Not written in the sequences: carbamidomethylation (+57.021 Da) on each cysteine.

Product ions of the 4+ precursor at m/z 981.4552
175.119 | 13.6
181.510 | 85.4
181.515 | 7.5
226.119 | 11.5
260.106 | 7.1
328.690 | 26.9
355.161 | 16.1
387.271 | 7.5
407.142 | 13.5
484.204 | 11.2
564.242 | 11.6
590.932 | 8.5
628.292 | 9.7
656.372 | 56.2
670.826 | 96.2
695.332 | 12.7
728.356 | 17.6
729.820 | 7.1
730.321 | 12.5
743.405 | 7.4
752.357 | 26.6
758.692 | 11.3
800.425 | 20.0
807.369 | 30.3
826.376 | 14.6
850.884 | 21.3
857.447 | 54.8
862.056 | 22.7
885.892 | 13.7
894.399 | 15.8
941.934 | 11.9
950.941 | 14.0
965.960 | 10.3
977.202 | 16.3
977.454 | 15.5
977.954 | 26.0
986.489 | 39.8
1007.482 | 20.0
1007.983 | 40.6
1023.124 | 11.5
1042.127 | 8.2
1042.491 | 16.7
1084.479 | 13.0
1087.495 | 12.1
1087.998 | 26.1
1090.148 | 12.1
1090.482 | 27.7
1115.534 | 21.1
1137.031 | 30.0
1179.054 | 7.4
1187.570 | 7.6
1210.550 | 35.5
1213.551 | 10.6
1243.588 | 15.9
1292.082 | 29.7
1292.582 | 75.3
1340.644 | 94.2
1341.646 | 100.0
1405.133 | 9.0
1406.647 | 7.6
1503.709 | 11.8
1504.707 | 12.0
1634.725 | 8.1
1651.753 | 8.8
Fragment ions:
175.119	y_1
226.119	int(PGA)
260.106	int(CV)
328.690	y_6++
355.161	int(PGAE)
387.271	y_3
407.142	int(CVM(ox))
484.204	int(PGAEE)
564.242	b_4
656.372	y_6
670.826	y_14++
729.820	b_12++
730.321	b_12++ M+1
743.405	y_7
752.357	y_15++
800.425	y_8
807.369	b_20+++
850.884	b_14++
857.447	y_9
885.892	b_15-NH3++
894.399	b_15++
941.934	b_16-H2O++
950.941	b_16++
977.202	parent-NH3++++
977.454	parent-NH3++++ M+1
986.489	y_10
1007.482	b_17++
1007.983	b_17++ M+1
1087.495	b_18++
1087.998	b_18++ M+1
1115.534	y_11
1137.031	b_19++
1210.550	b_20++
1243.588	y_13
1292.082	b_21++
1292.582	b_21++ M+1
1340.644	y_14
1341.646	y_14 M+1
1503.709	y_15
1504.707	y_15 M+1
Suggested sequence: REYDKAVSCYGELESLLCVM(ox)YPGAEEGGSPGDVLR (prob. 0.99)
Monoisotopic mass: 3921.7859 Da
Intensity explained: 75%
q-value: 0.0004
From protein: Uncharacterized protein (CHLRE_17g740261v5, A0A2K3CRP4)
Location: 557-591
Species: Chlamydomonas reinhardtii
Observed mass: 3921.792 Da
Order not shown by the fragments: R1-D4, K5-E12, L13-E14, G23-A24, P30-D32, V33-L34

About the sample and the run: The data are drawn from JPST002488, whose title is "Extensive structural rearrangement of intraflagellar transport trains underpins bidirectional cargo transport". The material is from Chlamydomonas reinhardtii. Sample conditions: strain: CC-4422 (dhc1b-3, mt+); genotype: dhc1b-3 temperature-sensitive dynein-2 heavy chain mutant; material: cilia; treatment: 34 °C for 10 hours, in situ DSSO cross-linking; medium: Tris-acetate-phosphate (TAP); extract: DSSO cross-linked peptides, size exclusion chromatography fraction; fraction: SEC A4. The proteins were cleaved with trypsin. Analysis was carried out on Orbitrap Eclipse.